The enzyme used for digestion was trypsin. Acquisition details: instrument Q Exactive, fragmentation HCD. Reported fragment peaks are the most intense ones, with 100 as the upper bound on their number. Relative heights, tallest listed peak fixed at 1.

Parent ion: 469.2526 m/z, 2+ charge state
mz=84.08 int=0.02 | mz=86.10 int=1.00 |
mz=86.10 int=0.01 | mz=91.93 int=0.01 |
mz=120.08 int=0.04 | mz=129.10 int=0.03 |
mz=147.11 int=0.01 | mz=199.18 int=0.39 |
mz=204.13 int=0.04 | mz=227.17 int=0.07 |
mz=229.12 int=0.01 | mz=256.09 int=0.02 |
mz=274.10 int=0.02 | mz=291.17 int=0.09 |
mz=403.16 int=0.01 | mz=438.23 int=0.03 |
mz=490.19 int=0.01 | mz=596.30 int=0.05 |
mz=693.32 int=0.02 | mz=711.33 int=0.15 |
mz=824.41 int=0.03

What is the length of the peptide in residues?
9 residues.

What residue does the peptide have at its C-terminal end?
It is lysine (K).

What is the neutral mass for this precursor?
That works out to 936.491 Da: (m/z − 1.00728) × 2.

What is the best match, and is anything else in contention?
1. LIDTFGGSK | near certain

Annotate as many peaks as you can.
84.08 K-NH3 immonium, 86.10 L/I immonium, 120.08 F immonium, 129.10 y1-H2O, 147.11 y1, 199.18 a2, 227.17 b2, 229.12 int ID, 291.17 y3, 596.30 y6, 693.32 y7-H2O, 711.33 y7, 824.41 y8